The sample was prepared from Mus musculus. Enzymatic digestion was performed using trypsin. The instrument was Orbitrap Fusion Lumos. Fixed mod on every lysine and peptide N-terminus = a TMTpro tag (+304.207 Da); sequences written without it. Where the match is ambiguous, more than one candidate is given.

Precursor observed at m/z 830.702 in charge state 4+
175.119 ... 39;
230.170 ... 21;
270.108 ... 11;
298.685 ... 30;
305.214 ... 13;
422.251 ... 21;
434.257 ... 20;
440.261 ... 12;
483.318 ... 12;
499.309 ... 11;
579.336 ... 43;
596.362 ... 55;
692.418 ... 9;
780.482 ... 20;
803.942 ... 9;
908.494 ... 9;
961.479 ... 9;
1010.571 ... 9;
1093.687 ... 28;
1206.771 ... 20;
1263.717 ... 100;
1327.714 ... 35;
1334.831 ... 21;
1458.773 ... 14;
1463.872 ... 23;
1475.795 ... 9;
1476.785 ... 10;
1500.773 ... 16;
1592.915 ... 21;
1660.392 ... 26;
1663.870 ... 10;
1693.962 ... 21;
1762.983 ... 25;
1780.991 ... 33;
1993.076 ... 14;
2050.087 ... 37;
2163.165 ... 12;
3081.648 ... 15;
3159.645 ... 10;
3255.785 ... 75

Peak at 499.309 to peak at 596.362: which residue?
Gap of 97.053 observed, consistent with residue mass 97.053 for proline (P).

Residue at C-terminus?
Arginine [R].

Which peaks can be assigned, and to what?
175.119  y1
499.309  y4
596.362  y5
298.685  y5++
780.482  y7
1010.571  y9
1327.714  y12
434.257  b1
483.318  b3++
1093.687  b4
1206.771  b5
1334.831  b6
1463.872  b7
1592.915  b8
1693.962  b9
1780.991  b10
1993.076  b12
2050.087  b13
2163.165  b14
579.336  y5-NH3
692.418  y6-NH3
1263.717  y12-CH4SO
1475.795  y14-CH4SO
1663.870  y16-CH4SO
1762.983  b10-H2O
1660.392  precursor++
270.108  int. PDG
422.251  int. PPAR
305.214  whole tag

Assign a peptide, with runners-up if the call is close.
EVKQLQEETSPDGIM(ox)TEALPPARR (99%)

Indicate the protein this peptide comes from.
NADH dehydrogenase [ubiquinone] 1 beta subcomplex subunit 9 (Ndufb9, Q9CQJ8), residues 136 to 159.

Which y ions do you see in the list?
y1, y4, y5, y7, y9 and y12.

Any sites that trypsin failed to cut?
Yes: after K3 and R23 (2 in all).

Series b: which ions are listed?
b1, b3, b4, b5, b6, b7, b8, b9, b10, b12, b13 and b14.